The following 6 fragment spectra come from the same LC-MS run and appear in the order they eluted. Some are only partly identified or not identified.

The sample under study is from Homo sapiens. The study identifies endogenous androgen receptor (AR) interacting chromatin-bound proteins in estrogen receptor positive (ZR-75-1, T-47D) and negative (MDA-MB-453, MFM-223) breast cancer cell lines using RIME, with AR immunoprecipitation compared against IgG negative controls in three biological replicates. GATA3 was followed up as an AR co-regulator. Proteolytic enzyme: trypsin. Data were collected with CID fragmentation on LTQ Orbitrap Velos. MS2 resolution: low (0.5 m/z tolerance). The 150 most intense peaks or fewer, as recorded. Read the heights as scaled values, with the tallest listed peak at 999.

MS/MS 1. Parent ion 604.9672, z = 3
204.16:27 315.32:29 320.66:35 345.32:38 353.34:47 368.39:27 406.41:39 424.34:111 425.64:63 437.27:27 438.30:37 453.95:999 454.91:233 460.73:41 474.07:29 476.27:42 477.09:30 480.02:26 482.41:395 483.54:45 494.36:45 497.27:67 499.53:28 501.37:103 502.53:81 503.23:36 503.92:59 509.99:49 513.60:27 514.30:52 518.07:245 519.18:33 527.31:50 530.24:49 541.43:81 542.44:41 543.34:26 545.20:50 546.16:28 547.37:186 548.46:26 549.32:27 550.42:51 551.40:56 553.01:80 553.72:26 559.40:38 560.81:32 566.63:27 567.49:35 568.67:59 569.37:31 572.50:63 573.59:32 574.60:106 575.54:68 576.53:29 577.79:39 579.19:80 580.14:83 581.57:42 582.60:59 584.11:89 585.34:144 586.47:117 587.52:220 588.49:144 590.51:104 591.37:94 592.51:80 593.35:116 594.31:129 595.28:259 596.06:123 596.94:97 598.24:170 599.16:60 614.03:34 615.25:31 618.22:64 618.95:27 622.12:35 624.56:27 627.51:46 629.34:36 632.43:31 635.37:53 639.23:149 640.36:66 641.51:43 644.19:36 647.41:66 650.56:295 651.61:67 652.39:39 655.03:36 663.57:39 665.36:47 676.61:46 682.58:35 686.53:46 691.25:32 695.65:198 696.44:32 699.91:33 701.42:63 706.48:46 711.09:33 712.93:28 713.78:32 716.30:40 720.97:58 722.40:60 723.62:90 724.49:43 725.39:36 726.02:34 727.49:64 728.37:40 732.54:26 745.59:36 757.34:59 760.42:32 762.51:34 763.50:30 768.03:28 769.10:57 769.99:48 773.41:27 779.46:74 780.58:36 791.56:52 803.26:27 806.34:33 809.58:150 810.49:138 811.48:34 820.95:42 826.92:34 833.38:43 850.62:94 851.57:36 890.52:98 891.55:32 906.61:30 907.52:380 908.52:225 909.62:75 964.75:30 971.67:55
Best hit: VGPP[+15.9949]GPSGNAGPP[+15.9949]GPP[+15.9949]GPAGK
Confidence: 0.35
Not ruled out: none
Precursor neutral mass: 1811.880 Da
Assignments:
424.34 → b5+
453.95 → y10++
482.41 → y11++
518.07 → y12++
639.23 → y7+
640.36 → y7+ M+1
695.65 → y16++
779.46 → b9+
809.58 → y9+
850.62 → b10+
851.57 → b10+ M+1
906.61 → y10+
907.52 → b11+
908.52 → b11+ M+1

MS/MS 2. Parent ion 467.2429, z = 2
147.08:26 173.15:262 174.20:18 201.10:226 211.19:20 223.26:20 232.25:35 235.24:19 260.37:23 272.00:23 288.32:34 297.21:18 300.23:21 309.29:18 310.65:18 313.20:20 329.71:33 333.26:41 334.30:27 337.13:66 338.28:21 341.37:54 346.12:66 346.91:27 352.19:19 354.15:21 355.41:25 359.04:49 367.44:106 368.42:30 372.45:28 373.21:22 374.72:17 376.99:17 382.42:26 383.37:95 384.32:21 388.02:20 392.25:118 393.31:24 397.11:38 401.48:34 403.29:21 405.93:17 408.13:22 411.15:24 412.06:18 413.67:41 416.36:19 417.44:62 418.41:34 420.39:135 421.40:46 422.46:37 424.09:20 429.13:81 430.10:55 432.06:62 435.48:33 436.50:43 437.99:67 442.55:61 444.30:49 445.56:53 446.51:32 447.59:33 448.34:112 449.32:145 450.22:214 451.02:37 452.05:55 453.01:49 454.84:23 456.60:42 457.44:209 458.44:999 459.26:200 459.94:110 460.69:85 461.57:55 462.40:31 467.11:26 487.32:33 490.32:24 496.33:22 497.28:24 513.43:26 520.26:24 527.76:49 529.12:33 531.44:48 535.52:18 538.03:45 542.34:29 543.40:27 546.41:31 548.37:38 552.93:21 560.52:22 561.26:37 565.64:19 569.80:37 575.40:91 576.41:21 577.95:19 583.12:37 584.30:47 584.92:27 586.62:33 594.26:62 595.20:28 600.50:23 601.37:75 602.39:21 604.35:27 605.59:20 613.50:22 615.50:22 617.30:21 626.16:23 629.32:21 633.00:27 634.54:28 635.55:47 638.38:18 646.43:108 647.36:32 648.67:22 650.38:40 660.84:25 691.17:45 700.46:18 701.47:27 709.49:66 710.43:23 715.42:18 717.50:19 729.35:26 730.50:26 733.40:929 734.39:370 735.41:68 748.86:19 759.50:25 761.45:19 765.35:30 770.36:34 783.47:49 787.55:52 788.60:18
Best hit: SLERN[+0.9840]WK
Confidence: 0.70
Not ruled out: AKTHYDAK (confidence 0.05)
Precursor neutral mass: 932.471 Da
Assignments under the best match:
147.08 → y1+
173.15 → a2+
201.10 → b2+
333.26 → y2+
367.44 → y5++
448.34 → y3+
458.44 → precursor-H2O++
601.37 → b5+
602.39 → b5+ M+1
733.40 → y5+
734.39 → y5+ M+1

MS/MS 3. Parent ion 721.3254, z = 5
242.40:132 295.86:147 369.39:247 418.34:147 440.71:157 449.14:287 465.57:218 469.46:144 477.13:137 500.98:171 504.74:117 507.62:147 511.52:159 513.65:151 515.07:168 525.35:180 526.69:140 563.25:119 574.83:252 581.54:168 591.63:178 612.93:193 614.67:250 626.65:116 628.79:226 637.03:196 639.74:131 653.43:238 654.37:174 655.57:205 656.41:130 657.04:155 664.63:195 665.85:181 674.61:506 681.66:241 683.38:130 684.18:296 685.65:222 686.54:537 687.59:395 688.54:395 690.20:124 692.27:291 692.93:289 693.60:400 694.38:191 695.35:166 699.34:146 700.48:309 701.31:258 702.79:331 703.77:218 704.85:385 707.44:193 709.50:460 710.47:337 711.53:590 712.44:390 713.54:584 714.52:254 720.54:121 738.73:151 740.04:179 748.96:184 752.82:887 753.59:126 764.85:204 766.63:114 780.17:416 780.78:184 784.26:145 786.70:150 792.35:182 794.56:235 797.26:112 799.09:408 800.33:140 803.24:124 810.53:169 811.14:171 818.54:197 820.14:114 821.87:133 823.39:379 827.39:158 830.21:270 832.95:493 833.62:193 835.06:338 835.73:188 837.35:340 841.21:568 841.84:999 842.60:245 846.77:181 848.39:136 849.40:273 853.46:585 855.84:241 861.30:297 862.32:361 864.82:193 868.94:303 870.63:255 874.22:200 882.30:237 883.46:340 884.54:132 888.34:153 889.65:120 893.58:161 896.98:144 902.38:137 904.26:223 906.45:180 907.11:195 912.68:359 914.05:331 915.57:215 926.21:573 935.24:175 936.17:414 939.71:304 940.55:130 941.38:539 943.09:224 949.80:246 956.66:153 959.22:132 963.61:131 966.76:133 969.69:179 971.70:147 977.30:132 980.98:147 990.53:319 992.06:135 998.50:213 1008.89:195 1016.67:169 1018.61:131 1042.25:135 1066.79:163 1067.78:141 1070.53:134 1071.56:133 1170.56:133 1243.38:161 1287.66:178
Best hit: no peptide assigned
Precursor neutral mass: 3601.591 Da

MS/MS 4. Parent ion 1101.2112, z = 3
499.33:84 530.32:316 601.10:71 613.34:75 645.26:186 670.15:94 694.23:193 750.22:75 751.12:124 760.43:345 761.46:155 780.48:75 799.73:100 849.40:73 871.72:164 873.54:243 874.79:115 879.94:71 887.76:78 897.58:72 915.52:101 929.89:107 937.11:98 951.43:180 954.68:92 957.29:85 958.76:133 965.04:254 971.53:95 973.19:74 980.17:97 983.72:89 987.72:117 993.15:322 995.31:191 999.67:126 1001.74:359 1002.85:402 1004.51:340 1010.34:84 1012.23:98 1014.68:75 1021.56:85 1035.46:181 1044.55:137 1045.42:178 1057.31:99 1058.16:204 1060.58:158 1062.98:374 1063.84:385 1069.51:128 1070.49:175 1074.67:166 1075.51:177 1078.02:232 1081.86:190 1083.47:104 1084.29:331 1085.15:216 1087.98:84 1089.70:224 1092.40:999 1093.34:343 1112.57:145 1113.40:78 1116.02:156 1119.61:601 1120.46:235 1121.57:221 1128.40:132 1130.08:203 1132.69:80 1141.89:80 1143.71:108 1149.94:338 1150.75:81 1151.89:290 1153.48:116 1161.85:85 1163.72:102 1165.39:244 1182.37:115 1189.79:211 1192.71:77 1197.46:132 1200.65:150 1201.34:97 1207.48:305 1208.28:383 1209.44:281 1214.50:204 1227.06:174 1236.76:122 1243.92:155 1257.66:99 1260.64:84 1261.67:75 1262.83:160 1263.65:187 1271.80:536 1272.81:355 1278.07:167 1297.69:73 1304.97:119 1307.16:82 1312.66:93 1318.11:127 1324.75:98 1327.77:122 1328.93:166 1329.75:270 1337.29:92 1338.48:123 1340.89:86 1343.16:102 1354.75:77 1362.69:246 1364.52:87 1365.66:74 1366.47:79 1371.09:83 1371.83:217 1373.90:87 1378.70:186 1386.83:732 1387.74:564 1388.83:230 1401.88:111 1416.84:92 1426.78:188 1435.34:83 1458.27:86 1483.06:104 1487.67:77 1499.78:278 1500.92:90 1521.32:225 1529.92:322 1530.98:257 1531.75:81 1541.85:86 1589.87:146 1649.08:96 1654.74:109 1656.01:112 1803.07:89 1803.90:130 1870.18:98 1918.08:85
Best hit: N[+0.9840]GFIQSLKDDPSQSANVLGEAQKLN[+0.9840]DSQAPK
Confidence: 0.85
Not ruled out: none
Elemental formula: C140H225N39O53 | Precursor neutral mass: 3300.612 Da
Assignments:
530.32 → y5+
601.10 → y11++
645.26 → y6+
760.43 → y7+
873.54 → y8+
958.76 → b18++
1001.74 → y9+
1004.51 → b9+
1062.98 → y30+++
1092.40 → y21++
1119.61 → b10+
1120.46 → b10+ M+1
1149.94 → y22++
1200.65 → y11+
1207.48 → y23++
1327.77 → y25++
1329.75 → y12+
1386.83 → y13+ or b26++
1435.34 → y27++
1499.78 → y14+
1500.92 → y14+ M+1
1529.92 → b29++
1589.87 → b15+
1803.07 → b17+

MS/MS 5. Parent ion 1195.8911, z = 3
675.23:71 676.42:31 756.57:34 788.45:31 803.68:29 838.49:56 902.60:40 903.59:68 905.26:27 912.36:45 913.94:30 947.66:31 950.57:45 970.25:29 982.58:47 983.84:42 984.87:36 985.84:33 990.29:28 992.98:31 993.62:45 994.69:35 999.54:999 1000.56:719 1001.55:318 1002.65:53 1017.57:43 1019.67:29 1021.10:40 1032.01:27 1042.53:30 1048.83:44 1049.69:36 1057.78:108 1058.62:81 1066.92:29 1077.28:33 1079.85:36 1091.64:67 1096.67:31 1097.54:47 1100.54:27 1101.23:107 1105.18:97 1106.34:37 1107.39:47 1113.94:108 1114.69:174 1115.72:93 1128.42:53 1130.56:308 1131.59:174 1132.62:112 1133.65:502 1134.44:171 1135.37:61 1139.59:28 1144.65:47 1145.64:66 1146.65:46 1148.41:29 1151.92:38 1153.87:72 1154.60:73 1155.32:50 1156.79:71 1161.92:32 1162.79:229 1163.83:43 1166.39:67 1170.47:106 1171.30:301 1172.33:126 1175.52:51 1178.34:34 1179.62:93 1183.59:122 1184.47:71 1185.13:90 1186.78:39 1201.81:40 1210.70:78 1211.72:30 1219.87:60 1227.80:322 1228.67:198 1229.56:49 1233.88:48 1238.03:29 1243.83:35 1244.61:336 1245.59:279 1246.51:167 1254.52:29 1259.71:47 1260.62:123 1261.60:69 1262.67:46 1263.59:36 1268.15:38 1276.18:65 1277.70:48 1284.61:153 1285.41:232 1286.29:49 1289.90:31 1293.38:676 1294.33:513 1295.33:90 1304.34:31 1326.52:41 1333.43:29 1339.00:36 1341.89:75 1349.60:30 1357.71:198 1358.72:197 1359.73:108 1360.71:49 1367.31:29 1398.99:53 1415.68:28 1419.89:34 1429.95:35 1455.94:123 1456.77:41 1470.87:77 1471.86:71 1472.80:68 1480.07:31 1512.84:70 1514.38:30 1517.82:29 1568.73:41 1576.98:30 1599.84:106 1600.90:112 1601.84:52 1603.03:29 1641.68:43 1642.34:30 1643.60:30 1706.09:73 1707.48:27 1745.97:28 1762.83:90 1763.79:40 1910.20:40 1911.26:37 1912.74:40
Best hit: ADAQQNKFN[+0.9840]KDQQ[+0.9840]SAFYEILNMPNLNEEQR
Confidence: 0.15
Not ruled out: ADAQQNKFN[+0.9840]KDQ[+0.9840]QSAFYEILNMPNLNEEQR (confidence 0.10); ADAQQN[+0.9840]KFNKDQQ[+0.9840]SAFYEILNMPNLNEEQR (confidence 0.10); ADAQQNKFNKDQ[+0.9840]QSAFYEILNMPNLNEEQR picked at isotope +1 (confidence 0.05)
Precursor neutral mass: 3584.651 Da
Assignments under the best match:
788.45 → y6+
902.60 → y7+
999.54 → y8+
1000.56 → y8+ M+1
1130.56 → y9+
1131.59 → y9+ M+1
1162.79 → b20-H2O++ or y19++
1171.30 → b20++
1244.61 → y10+
1245.59 → y10+ M+1
1284.61 → y21++
1357.71 → y11+
1358.72 → y11+ M+1
1599.84 → y13+
1762.83 → y14+
1763.79 → y14+ M+1

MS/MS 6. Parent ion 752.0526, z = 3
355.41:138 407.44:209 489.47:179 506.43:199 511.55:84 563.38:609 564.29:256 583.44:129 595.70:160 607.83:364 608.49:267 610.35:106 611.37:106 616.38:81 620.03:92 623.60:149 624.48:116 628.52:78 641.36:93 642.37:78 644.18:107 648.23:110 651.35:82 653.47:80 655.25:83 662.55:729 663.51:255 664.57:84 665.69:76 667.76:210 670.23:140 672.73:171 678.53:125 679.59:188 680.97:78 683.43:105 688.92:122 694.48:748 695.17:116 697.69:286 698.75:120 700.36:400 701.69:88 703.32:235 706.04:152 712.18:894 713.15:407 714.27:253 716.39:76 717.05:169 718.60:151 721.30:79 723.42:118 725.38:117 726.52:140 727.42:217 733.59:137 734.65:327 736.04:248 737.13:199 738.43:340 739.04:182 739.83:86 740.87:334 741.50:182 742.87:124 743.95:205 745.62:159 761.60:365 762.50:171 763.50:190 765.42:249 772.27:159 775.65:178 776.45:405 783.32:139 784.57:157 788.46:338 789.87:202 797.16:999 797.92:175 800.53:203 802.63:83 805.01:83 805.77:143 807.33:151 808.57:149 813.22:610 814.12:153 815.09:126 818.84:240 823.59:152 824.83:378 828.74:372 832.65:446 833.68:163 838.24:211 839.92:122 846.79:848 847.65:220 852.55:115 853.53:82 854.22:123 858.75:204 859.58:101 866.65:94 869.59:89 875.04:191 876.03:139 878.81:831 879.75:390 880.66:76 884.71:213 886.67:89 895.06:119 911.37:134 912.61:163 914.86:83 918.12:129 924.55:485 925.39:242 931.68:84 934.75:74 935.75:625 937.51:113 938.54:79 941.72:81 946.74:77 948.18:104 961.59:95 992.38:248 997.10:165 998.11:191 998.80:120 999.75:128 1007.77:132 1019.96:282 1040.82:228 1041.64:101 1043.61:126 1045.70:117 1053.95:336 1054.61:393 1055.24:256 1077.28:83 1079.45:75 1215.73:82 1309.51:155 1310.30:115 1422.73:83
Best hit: YGDFGTAAQ[+0.9840]QPDGLAVVGVFLK
Confidence: 0.50
Not ruled out: YGDFGTAAQQ[+0.9840]PDGLAVVGVFLK (confidence 0.45)
Precursor neutral mass: 2253.136 Da
Assignments under the best match:
407.44 → y3+
506.43 → y4+
563.38 → y5+
564.29 → y5+ M+1
607.83 → y12++
641.36 → b6+
662.55 → y6+
663.51 → y6+ M+1
712.18 → b14++
738.43 → b15-H2O++
761.60 → y7+
762.50 → y7+ M+1
765.42 → b8-H2O+
772.27 → y15++
797.16 → b16++
832.65 → y8+
833.68 → y8+ M+1
846.79 → b17++
875.04 → b18++
886.67 → y18++
924.55 → b19++
998.11 → b20++
1054.61 → b21++
1422.73 → b14+